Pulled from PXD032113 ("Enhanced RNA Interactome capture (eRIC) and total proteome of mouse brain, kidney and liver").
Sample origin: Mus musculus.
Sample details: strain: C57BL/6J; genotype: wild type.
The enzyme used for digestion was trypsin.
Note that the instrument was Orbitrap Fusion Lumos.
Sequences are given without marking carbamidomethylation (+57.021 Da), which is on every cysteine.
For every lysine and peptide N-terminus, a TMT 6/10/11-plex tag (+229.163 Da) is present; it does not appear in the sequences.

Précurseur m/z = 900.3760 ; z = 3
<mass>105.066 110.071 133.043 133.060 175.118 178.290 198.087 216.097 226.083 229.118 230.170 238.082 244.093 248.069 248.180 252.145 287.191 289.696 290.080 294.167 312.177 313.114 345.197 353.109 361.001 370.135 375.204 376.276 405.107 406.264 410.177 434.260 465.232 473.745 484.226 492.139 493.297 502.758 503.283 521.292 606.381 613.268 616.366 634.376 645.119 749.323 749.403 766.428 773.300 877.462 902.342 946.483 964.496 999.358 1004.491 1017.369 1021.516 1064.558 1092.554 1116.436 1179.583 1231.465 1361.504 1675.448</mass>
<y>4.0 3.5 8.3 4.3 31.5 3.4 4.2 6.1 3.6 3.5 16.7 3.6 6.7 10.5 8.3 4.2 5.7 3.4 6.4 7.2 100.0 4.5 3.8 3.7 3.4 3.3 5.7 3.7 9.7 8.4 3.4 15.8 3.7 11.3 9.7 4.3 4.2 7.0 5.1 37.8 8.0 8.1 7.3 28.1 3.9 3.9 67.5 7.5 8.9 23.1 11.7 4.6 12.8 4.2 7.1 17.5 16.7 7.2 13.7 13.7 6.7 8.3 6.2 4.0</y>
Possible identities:
1. GFSLDQSGASCEDVDECEGN[Deamidated]HR - 0.99
Formula: C104[13C]4H164N31[15N]O45S2 | Calculated mass: 2698.1074 Da | Stretches of unproven order: C11-E12, G19-N20
Labelled peaks: 312.18 [y2], 749.40 [b5], 521.29 [b3], 175.12 [y1], 634.38 [b4], 877.46 [b6], 1017.37 [y8], 230.17 [intact tag], 1021.52 [b8], 434.26 [b2], 1092.55 [b9], 1116.44 [y9], 964.50 [b7], 902.34 [y7], 248.07 [int(SC)], 405.11 [int(CED)], 484.23 [y4], 773.30 [y6], 406.26 [a2], 133.04 [immonium C(cam)], 1231.47 [y10], 613.27 [y5], 606.38 [a4], 616.37 [b4-H2O], 294.17 [y2-H2O], 1064.56 [a9], 1004.49 [b8-NH3], 244.09 [int(DQ)], 1179.58 [b10], 290.08 [int(CE)], 216.10 [int(QS)], 287.19 [b1], 503.28 [b3-H2O], 946.48 [b7-H2O], 492.14 [int(SCED)], 198.09 [int(QS-H2O)], 999.36 [y8-H2O], 493.30 [a3], 110.07 [immonium H], 229.12 [int(LD)], 410.18 [y3-NH3]